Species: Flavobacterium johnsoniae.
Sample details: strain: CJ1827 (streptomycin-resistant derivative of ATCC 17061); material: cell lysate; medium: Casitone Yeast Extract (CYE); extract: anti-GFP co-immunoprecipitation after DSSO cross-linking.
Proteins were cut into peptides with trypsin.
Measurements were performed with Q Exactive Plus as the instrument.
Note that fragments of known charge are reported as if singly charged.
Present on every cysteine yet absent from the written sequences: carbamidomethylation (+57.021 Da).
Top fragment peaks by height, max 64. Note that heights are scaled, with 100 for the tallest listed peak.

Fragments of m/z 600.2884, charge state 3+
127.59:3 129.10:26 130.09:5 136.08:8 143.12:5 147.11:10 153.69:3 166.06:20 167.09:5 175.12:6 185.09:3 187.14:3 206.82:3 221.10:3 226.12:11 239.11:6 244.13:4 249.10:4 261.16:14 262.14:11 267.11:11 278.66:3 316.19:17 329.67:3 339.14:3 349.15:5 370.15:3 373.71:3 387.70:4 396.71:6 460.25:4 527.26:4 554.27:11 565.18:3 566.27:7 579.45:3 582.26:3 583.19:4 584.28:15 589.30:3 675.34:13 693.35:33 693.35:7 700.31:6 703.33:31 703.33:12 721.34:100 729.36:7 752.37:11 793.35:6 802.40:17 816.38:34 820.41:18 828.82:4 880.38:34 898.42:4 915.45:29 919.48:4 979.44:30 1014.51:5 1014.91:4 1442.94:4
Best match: [Formyl]-HTIFGHVVSGM[Oxidation]DNVNK 90%
Theoretical neutral mass: 1797.8468 Da; Precursor mass error: -1.9 ppm; Cleavages seen: 11 of 15; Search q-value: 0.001; Order taken from the database: I3-F4, G10-M11, D12-V14
What each peak is: b6+ = 721.34; y8+ = 880.38; y8-CH4SO+ = 816.38; a6+ = 693.35; y9+ = 979.44; y9-CH4SO+ = 915.45; y1-H2O+ = 129.10; b1+ = 166.06; b7+ = 820.41; b7-H2O+ = 802.40; b5+ = 584.28; y2+ = 261.16; b6-H2O+ = 703.33; b2+ = 267.11; y1+ = 147.11; y7-CH4SO+ = 729.36; b5-H2O+ = 566.27; a2+ = 239.11; y7+ = 793.35; y1-NH3+ = 130.09; b2-H2O+ = 249.10; b8+ = 919.48; b8++ = 460.25; b4+ = 527.26; y2-NH3+ = 244.13; y5+ = 589.30